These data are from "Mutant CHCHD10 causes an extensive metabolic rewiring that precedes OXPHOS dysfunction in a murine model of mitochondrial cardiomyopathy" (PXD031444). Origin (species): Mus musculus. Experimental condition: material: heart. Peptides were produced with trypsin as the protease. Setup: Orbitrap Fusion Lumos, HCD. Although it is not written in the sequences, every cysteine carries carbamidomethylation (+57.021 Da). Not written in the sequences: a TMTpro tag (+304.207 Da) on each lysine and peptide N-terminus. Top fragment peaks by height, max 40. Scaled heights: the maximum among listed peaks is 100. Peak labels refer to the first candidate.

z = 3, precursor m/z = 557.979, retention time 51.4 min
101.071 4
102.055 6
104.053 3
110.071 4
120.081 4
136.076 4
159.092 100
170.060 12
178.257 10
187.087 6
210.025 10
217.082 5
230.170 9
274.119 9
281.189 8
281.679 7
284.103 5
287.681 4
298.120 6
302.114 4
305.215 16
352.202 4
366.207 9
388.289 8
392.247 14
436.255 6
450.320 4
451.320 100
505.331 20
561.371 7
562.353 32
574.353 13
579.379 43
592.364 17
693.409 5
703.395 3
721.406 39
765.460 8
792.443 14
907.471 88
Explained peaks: 451.320 = y1 +K, 579.379 = y2 +Q, 765.460 = y3 +W, 392.247 = b1 +S, 505.331 = b2 +L, 592.364 = b3 +S, 721.406 = b4 +E, 792.443 = b5 +A, 907.471 = b6 +D, 561.371 = y2-H2O, 562.353 = y2-NH3, 281.679 = y2-NH3++, 574.353 = b3-H2O, 703.395 = b4-H2O, 693.409 = a4, 217.082 = SE internal, 274.119 = DW-CO internal, 302.114 = DW internal, 101.071 = Q immonium, 102.055 = E immonium, 159.092 = W immonium, 305.215 = whole tag
Top candidate: SLSEADWQK [very high]
Backbone bonds with an ion: 8 of 8; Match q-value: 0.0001; Protein: Methionine-R-sulfoxide reductase B2, mitochondrial (Msrb2, Q78J03); Protein positions: 41-49; Neutral mass: 1670.915 Da; Order not shown by the fragments: none